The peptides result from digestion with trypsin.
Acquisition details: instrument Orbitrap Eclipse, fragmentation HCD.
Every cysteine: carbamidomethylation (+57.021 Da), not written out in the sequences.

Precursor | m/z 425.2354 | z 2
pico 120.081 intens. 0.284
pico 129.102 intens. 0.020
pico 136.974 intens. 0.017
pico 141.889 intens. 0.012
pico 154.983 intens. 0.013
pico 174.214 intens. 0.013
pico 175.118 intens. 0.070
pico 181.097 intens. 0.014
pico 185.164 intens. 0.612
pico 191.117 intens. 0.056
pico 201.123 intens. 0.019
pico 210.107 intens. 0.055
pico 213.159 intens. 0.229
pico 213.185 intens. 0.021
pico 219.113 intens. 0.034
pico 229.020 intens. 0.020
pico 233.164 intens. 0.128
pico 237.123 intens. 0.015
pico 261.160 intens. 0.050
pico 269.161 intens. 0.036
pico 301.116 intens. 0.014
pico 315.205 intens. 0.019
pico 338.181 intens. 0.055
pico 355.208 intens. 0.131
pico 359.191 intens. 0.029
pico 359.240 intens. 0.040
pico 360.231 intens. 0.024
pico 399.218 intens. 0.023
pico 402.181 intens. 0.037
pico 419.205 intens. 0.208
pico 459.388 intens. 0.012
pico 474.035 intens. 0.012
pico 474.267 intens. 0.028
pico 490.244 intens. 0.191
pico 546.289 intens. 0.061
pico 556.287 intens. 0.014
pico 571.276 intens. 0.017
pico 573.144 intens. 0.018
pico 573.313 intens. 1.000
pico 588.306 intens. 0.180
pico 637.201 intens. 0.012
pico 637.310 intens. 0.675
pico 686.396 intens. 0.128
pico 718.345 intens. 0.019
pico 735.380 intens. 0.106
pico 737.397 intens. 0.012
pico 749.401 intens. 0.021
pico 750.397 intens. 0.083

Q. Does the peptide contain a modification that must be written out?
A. Yes. The peptide carries the following: oxidation on M6.

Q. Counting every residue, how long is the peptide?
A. Length: 7 residues.

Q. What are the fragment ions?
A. 573.313: y5-CH4SO+, 637.310: y5+, 185.164: a2+, 120.081: imm(F), 213.159: b2+, 419.205: y3+, 490.244: y4+, 355.208: y3-CH4SO+, 233.164: int LF-CO, 686.396: y6-CH4SO+, 750.397: y6+, 175.118: y1+, 191.117: int FA-CO, 261.160: int LF, 402.181: y3-NH3+, 219.113: int FA, 360.231: b3+

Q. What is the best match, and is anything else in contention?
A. VLFAPM[+15.9949]R, probability 0.99

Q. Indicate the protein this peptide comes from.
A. Major vault protein (MVP, Q14764), residues 43 to 49.

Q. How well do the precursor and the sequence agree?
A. The m/z should be 425.2362 in theory, so the error is -1.9 ppm.

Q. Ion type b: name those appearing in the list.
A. b2 and b3.

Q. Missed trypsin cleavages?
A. Missed sites: 0.